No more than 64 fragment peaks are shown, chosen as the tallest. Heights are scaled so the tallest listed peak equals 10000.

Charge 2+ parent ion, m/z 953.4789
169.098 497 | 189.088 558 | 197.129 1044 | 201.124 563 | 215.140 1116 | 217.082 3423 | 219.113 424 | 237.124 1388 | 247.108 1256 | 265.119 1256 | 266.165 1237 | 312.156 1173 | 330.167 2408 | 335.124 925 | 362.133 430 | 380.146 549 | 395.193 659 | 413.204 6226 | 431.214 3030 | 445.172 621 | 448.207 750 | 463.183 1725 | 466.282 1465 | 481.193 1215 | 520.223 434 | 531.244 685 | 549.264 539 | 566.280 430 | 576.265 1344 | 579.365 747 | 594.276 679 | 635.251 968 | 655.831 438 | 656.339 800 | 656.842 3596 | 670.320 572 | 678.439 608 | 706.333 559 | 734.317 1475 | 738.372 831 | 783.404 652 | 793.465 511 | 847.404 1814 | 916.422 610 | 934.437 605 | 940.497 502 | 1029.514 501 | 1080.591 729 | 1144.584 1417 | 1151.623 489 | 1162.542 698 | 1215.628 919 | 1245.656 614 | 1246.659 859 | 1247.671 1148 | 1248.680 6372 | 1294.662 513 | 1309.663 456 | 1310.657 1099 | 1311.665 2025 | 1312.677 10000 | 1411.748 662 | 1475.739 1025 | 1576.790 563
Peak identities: 266.165 (y2) | 466.282 (y4) | 579.365 (y5) | 678.439 (y6) | 793.465 (y7) | 940.497 (y8) | 1144.584 (y10) | 1215.628 (y11) | 1312.677 (y12) | 656.842 (y12(2+)) | 1475.739 (y13) | 738.372 (y13(2+)) | 1576.790 (y14) | 217.082 (b2) | 330.167 (b3) | 431.214 (b4) | 594.276 (b5) | 1080.591 (y10-64) | 1151.623 (y11-64) | 1248.680 (y12-64) | 1294.662 (y12-18) | 1411.748 (y13-64) | 312.156 (b3-18) | 413.204 (b4-18) | 576.265 (b5-18) | 189.088 (a2) | 566.280 (a5) | 169.098 (int(PA)) | 197.129 (int(IT-18)) | 201.124 (int(IS)) | 215.140 (int(IT)) | 237.124 (int(TY-28)) | 247.108 (int(TY-18)) | 265.119 (int(TY)) | 520.223 (int(PAGFM[Oxidation])) | 635.251 (int(PAGFM[Oxidation]D))
Leading candidate: TDITYPAGFM[Oxidation]DVISIDK[Label:2H(4)]
Certainty: very high
PTMs: oxidation on M10 and a SILAC label on K17
Monoisotopic mass: 1904.9379 Da
Error: +2.8 ppm
Bonds covered: 12 of 16
From protein: Small ribosomal subunit protein eS4, X isoform (RPS4X, P62701)
Species: Homo sapiens
Measured neutral mass: 1904.943 Da
Residues whose order the peaks leave open: T1-D2, G8-F9, S14-I15, D16-K17

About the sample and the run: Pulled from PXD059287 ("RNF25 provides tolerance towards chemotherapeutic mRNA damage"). Species of origin: Homo sapiens. Conditions of this sample: strain: HAP1; material: cells; dose: 5 µM; time: 4 hours; extract: diGly (ubiquitin remnant) peptide enrichment. Digestion protease: trypsin. Run on Q Exactive Plus, fragmented with HCD.